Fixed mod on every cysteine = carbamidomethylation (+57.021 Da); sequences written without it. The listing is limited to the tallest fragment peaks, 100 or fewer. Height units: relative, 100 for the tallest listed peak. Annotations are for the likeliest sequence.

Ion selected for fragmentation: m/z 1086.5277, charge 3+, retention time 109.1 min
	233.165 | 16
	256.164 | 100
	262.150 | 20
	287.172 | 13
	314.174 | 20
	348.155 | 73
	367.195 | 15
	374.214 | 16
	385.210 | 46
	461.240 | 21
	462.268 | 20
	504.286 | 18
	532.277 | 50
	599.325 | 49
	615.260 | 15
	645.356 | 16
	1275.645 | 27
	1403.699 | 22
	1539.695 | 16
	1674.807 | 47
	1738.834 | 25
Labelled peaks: 262.150 (y2 +SR) | 462.268 (y4 +TV) | 599.325 (y5 +H) | 1738.834 (y15) | 256.164 (b3 +ALA) | 385.210 (b4 +E) | 532.277 (b5 +F) | 645.356 (b6 +L) | 1674.807 (y15-CH4SO) | 367.195 (b4-H2O) | 314.174 (int(LAE)) | 348.155 (int(AEF)) | 461.240 (int(LAEF))
Candidates, best first:
  ALAEFLFDDEAALISLDM[+15.9949]SEFGEKHTVSR, probable
Modified residues: oxidation on M18
Theoretical neutral mass: 3256.5598 Da
Intensity explained: 78%
Bonds covered: 8 of 28
Precursor neutral mass: 3256.561 Da
Order not shown by the fragments: A1-A3, F7-I14, S15-K24, T26-V27, S28-R29

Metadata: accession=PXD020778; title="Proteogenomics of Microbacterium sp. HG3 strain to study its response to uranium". The sample comes from Microbacterium sp. Proteolysis: trypsin. Run on Q Exactive HF.